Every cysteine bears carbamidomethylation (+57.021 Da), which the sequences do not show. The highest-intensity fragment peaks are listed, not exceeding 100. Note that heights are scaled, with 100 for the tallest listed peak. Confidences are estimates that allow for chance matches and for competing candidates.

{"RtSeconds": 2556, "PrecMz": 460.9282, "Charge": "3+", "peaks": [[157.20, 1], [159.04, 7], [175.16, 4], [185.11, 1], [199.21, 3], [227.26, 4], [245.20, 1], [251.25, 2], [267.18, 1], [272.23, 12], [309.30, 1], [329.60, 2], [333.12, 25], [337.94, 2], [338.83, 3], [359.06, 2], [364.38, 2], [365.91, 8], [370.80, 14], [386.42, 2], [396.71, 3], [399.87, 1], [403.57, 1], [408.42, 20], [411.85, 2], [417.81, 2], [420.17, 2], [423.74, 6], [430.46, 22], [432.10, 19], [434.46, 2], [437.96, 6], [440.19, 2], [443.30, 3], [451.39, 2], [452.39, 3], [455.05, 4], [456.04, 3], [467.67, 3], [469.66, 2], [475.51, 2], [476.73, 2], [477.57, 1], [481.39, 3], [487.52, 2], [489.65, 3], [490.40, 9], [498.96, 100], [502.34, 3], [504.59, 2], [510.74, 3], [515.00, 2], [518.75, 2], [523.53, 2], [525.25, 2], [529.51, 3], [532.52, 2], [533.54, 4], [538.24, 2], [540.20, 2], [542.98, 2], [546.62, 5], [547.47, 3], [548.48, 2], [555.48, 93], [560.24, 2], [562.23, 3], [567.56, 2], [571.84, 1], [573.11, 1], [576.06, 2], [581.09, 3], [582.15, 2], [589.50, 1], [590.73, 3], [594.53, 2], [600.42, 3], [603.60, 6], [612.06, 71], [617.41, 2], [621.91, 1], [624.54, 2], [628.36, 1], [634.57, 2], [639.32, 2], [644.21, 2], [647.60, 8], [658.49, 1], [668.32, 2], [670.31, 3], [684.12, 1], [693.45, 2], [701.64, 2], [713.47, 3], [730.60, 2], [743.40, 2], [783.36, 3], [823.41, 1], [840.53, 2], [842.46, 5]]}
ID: SALLHEIQRGTR (prob. 99%)
PTMs: none
Monoisotopic mass: 1379.7633 Da
Intensity explained: 66%
Cleavages seen: 8 of 11
Order not fixed by the main ion series: I7-R9, G10-T11
Interpreted peaks:
* 159.04 = b2
* 175.16 = y1
* 272.23 = b3
* 333.12 = y3
* 365.91 = y6(2+)
* 370.80 = y9(3+)
* 408.42 = y10(3+)
* 430.46 = y7(2+)
* 432.10 = y11(3+)
* 498.96 = y8(2+)
* 555.48 = y9(2+)
* 612.06 = y10(2+)
* 647.60 = y11(2+)

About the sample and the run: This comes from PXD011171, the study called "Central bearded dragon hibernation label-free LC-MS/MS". In terms of species, the sample is from Pogona vitticeps. Protease used: trypsin. Acquisition instrument: Orbitrap Fusion Lumos. Fragment m/z values are accurate only to about 0.5.